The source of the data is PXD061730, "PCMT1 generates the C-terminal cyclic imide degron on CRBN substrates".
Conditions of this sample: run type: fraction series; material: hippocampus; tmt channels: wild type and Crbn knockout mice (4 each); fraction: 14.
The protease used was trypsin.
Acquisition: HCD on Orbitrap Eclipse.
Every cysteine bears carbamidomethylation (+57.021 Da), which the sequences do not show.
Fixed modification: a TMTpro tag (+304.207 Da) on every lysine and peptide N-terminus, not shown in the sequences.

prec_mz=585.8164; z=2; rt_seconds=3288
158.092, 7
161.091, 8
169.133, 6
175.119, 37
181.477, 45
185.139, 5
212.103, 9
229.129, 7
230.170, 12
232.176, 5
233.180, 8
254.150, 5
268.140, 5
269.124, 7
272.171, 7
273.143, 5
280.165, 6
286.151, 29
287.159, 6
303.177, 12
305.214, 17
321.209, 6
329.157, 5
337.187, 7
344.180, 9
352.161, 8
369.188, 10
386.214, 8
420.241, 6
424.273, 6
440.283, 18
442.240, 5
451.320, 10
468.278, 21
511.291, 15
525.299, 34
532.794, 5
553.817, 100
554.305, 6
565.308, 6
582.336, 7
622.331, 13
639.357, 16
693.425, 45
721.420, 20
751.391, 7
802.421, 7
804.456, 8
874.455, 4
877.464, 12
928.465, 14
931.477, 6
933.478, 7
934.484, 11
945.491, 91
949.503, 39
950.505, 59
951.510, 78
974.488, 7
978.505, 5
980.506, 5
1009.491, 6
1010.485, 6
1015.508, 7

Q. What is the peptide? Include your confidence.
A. YGPVM(ox)QR (0.98)

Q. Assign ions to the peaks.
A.
| m/z | ion |
|---|---|
| 158.092 | y1-NH3 |
| 175.119 | y1 |
| 286.151 | y2-NH3 |
| 303.177 | y2 |
| 305.214 | intact tag |
| 386.214 | y3-CH4SO |
| 440.283 | a1 |
| 468.278 | b1 |
| 525.299 | b2 |
| 553.817 | parent-CH4SO^2+ |
| 582.336 | y5-CH4SO |
| 639.357 | y6-CH4SO |
| 693.425 | a4 |
| 721.420 | b4 |
| 804.456 | b5-CH4SO |
| 978.505 | b6-H2O |

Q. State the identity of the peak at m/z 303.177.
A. m/z 303.177 is y2: the last 2 residues (QR), charge 1+.

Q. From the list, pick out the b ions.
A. b1, b2 and b4.

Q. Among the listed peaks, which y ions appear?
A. y1 and y2.